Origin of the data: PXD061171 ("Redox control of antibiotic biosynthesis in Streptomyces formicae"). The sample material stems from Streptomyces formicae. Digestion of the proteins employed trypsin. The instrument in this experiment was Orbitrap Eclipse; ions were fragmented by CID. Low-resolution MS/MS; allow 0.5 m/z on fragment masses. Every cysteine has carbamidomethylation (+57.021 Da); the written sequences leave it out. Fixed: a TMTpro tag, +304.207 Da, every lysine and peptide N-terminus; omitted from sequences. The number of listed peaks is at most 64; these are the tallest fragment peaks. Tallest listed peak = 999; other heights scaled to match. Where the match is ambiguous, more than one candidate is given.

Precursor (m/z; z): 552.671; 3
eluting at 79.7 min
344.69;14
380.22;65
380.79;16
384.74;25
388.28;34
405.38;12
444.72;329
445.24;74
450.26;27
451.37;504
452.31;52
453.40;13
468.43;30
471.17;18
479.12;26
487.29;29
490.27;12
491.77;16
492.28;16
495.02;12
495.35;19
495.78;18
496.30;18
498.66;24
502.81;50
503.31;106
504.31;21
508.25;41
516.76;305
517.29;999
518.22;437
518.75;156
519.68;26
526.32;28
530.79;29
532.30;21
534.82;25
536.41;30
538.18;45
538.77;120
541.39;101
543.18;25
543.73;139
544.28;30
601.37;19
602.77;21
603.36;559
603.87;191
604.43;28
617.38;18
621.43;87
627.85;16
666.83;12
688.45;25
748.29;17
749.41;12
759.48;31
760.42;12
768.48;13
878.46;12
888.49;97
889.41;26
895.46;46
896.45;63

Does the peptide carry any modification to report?
No, none to report.

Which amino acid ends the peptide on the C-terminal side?
K, that is, lysine.

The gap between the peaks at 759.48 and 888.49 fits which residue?
Peak-to-peak difference 129.01; matches glutamate (E), residue mass 129.04.

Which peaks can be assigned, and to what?
451.37: y1 +K | 621.43: y3 +AV | 384.74: y4(2+) +F | 688.45: b5 | 759.48: b6 +A | 380.22: b6(2+) | 888.49: b7 +E | 444.72: b7(2+) | 518.75: b8(2+) +F | 603.36: b10(2+) +AV | 452.31: y1 iso1 | 760.42: b6 iso1 | 889.41: b7 iso1

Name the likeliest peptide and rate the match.
GVGVAAEFAVK (prob. 99%)

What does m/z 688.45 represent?
The ion b5 accounts for m/z 688.45: the first 5 residues (GVGVA), charge 1+.